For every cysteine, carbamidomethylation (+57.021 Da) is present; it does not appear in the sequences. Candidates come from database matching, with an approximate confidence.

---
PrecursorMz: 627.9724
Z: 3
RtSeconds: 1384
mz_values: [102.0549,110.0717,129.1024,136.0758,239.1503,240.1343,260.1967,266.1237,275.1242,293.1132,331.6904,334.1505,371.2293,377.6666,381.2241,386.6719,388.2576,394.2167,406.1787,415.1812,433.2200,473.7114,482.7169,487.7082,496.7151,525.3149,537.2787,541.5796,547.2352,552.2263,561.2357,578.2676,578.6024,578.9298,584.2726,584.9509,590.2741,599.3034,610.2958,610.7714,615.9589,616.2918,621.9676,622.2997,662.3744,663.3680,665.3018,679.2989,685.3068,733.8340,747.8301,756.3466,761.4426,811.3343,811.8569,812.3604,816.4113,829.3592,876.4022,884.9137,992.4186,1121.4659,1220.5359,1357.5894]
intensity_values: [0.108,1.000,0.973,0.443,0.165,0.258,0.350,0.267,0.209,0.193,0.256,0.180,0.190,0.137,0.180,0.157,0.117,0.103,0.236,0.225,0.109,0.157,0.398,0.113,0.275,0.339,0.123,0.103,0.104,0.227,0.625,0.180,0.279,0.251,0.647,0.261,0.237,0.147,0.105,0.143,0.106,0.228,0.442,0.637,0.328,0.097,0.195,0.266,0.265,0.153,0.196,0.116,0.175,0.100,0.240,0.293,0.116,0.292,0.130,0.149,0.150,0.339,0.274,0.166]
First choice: EFRHDSGYEVHHQKL (confident, 99%)
Modified residues: none | Theoretical neutral mass: 1880.8918 Da | Precursor error: +1.9 ppm | Intensity explained: 65% | Bond coverage: 10 of 14 | Protein: Amyloid-beta precursor protein (APP, P05067) | Protein positions: 674-688 | Organism: Homo sapiens | Specificity: one end was not made by the enzyme | Order not fixed by the main ion series: E1-R3, H4-D5, K14-L15
Fragment ions: 102.0549 a_1, 110.0717 imm(H), 136.0758 imm(Y), 260.1967 y_2, 266.1237 internal-HQ, 275.1242 internal-HH, 293.1132 internal-YE, 331.6904 y_5++, 334.1505 b_5-H2O++, 371.2293 y_3-NH3, 377.6666 b_6-H2O++, 381.2241 y_6++, 386.6719 b_6++, 388.2576 y_3, 394.2167 internal-HQK, 406.1787 b_7-H2O++, 415.1812 b_7++, 433.2200 b_3, 487.7082 b_8-H2O++, 496.7151 b_8++, 525.3149 y_4, 552.2263 b_9-H2O++, 561.2357 b_9++, 599.3034 y_10++, 610.7714 b_10++, 621.9676 precursor-H2O+++, 622.2997 precursor-NH3+++, 662.3744 y_5, 679.2989 b_11++, 685.3068 b_5, 747.8301 b_12++, 761.4426 y_6, 811.8569 b_13++, 812.3604 b_13++ isotope, 829.3592 b_7, 992.4186 b_8, 1121.4659 b_9, 1220.5359 b_10, 1357.5894 b_11

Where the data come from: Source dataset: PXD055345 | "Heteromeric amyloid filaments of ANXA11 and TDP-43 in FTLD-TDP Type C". Sample organism: Homo sapiens. Sarkosyl-insoluble filaments, HFIP disassembly, urea, reduction/alkylation, chymotrypsin digestion, STAGE-tip fractionation (5-60% MeCN), nanoLC C18, Q Exactive Plus, DDA top15. Recorded for this sample: material: prefrontal cortex, sarkosyl-insoluble filament extract; clinical group: FTLD-TDP type C; extract: sarkosyl-insoluble, chymotrypsin digest; fraction: 3. The protease used was chymotrypsin. Fragmentation was carried out by HCD, with Q Exactive Plus as the instrument.